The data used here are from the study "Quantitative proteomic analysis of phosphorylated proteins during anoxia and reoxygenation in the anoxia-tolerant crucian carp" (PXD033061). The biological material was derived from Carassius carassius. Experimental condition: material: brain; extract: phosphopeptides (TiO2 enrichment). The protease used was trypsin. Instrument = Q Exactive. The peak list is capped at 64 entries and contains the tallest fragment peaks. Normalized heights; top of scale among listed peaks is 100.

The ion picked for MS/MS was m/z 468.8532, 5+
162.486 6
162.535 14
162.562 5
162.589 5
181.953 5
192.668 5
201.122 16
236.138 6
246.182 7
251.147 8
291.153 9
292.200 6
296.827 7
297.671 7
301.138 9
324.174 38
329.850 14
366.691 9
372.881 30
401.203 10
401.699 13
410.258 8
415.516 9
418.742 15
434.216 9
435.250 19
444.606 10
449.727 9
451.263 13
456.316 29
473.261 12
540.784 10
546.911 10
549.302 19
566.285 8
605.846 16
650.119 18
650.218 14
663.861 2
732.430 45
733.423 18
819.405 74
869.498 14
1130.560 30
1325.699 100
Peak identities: y2 at 246.182; y4 at 456.316; y6 at 732.430; y7 at 869.498; y7^2 at 435.250; y9^2 at 549.302; y10^2 at 605.846; y11 at 1325.699; b6^2 at 366.691; b7 at 819.405; b10 at 1130.560; y9-NH3^2 at 540.784; b7-H2O^2 at 401.203; b7-NH3^2 at 401.699; b8-H2O^2 at 449.727; IS internal at 201.122
Putative peptide: KISHEHSPVDLEVHFEPLVK
Estimated confidence: very likely, 90%
PTMs: none | Elemental formula: C107H166N28O31 | Calculated mass: 2339.2274 Da | Precursor mass error: +1.0 ppm | Matched intensity: 57% | Backbone bonds with an ion: 9 of 19 | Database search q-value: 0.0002